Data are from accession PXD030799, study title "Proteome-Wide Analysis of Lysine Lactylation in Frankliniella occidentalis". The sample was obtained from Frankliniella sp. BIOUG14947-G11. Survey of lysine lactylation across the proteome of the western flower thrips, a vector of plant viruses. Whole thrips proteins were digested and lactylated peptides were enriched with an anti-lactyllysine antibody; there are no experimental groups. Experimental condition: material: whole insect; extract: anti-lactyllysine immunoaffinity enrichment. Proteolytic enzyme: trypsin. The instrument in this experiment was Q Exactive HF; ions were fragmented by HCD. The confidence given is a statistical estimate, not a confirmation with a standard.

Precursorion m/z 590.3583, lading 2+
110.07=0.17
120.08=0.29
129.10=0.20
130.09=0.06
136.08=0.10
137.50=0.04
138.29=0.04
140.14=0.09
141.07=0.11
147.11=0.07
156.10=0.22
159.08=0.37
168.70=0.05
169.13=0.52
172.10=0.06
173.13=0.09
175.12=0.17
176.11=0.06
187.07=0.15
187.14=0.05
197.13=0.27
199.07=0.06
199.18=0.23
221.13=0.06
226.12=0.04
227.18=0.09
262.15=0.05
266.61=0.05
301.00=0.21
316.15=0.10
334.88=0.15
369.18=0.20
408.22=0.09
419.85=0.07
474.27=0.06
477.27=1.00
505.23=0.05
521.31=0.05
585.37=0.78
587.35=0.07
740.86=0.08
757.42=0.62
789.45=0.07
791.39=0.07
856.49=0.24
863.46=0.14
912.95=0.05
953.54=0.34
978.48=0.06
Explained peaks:
  477.27 y8²⁺
  585.37 y4
  757.42 y6
  169.13 internal-PV-CO
  953.54 y8
  197.13 internal-PV
  856.49 y7
  199.18 a2
  369.18 internal-PVGD
  175.12 y1
  227.18 b2
Call: LIPVGDPK[+72.0211]LR
Est. probability: 0.90
Modifications: lactylation on K8 | Molecular formula: C54H94N14O15 | Mass error: -0.2 ppm | Bond coverage: 5 of 9 | Precursor neutral mass: 1178.702 Da | Residues whose order the peaks leave open: G5-D6, P7-L9